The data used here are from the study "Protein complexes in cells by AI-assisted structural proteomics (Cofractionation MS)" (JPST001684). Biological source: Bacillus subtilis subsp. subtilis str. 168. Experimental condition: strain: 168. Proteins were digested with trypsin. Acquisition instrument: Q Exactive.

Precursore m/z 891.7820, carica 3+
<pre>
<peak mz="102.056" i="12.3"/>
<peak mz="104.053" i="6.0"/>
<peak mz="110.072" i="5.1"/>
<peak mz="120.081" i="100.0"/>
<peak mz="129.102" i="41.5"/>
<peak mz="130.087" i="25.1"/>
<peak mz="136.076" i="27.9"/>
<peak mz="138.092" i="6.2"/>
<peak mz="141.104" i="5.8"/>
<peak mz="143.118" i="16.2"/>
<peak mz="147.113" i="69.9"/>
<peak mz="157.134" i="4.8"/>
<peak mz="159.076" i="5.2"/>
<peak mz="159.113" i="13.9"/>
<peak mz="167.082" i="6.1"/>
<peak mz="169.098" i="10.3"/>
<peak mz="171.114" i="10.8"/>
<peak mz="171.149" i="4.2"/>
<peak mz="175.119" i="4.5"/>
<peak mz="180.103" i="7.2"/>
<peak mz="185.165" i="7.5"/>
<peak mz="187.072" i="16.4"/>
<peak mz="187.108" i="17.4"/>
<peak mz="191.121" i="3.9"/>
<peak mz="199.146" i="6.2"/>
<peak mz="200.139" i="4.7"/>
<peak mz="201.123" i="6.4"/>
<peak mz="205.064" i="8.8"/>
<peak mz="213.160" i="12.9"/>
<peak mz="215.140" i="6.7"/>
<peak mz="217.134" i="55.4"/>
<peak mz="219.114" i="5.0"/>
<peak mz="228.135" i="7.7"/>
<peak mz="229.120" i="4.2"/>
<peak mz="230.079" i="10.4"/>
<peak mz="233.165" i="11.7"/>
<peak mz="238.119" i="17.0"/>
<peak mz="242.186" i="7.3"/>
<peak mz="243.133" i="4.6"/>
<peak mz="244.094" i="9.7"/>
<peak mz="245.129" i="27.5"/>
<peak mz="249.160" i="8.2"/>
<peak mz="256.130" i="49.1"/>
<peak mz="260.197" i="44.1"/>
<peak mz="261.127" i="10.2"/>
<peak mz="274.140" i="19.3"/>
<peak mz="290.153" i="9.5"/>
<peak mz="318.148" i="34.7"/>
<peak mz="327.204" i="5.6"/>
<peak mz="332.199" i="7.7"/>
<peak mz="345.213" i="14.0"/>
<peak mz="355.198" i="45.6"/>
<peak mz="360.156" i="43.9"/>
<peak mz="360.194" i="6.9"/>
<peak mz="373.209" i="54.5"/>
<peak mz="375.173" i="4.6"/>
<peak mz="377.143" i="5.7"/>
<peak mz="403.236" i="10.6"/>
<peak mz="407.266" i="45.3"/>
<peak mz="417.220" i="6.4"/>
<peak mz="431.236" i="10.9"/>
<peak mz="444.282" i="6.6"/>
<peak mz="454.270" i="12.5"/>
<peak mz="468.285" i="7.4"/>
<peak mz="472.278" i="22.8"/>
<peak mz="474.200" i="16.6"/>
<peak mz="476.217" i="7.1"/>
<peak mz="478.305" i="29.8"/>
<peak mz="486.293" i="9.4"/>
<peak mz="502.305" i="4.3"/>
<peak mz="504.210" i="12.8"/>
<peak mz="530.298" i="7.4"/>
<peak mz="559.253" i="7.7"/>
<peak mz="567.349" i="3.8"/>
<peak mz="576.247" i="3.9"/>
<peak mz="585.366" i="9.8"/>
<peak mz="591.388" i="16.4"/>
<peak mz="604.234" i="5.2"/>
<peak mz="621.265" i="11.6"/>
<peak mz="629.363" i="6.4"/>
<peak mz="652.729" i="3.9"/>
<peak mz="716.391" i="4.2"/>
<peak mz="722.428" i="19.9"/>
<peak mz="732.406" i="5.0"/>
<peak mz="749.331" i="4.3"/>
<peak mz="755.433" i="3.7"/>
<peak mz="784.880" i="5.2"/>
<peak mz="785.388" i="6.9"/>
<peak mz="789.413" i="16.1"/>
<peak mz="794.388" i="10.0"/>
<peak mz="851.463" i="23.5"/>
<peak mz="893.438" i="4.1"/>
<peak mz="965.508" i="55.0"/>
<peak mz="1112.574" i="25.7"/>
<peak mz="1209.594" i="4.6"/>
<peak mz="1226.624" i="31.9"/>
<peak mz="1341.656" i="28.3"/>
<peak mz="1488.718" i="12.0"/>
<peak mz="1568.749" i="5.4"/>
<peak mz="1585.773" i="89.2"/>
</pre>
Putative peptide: VSSVVIM[Oxidation]GIGEPFDNFNEMLAFLK 99%
Modifications: oxidation on M7; Monoisotopic mass: 2672.3230 Da; Bonds covered: 19 of 23; Species: Bacillus subtilis; Residues the ladder does not order: V1-S2, M7-G8, I9-E11
Annotation: 120.081 Imm-F | 1585.773 y13 | 147.113 y1 | 217.134 PF-CO internal | 965.508 y8 | 373.209 b4 | 256.130 b3-H2O | 355.198 b4-H2O | 407.266 y3 | 260.197 y2 | 360.156 PFD internal | 129.102 y1-H2O | 318.148 IM[Oxidation]G internal | 1226.624 y10 | 478.305 y4 | 1341.656 y11 | 245.129 PF internal | 1112.574 y9 | 130.087 y1-NH3 | 851.463 y7 | 472.278 b5 | 722.428 y6 | 274.140 b3 | 187.108 b2 | 474.200 PFDN internal | 591.388 y5 | 187.072 GE internal | 143.118 GI-CO internal | 789.413 b8 | 345.213 a4 | 159.113 a2 | 213.160 VI internal | 454.270 b5-H2O | 102.056 Imm-E | 1488.718 y12 | 621.265 PFDNF internal | 431.236 IM[Oxidation]GI internal | 171.114 GI internal | 230.079 DN internal | 169.098 b2-H2O | 261.127 IM[Oxidation] internal | 585.366 b6 | 244.094 NE internal | 205.064 M[Oxidation]G internal | 332.199 LAF internal | 228.135 GIG internal | 185.165 VI-CO internal | 242.186 y2-H2O | 785.388 y13-NH3^2+ isotope | 360.194 VIM[Oxidation] internal | 444.282 a5 | 417.220 VIM[Oxidation]G internal | 199.146 VV internal | 104.053 Imm-M | 377.143 FDN internal | 1568.749 y13-NH3 | 784.880 y13-NH3^2+ | 159.076 GE-CO internal | 219.114 AF internal | 1209.594 y10-NH3 | 375.173 M[Oxidation]GIG internal | 171.149 VV-CO internal | 567.349 b6-H2O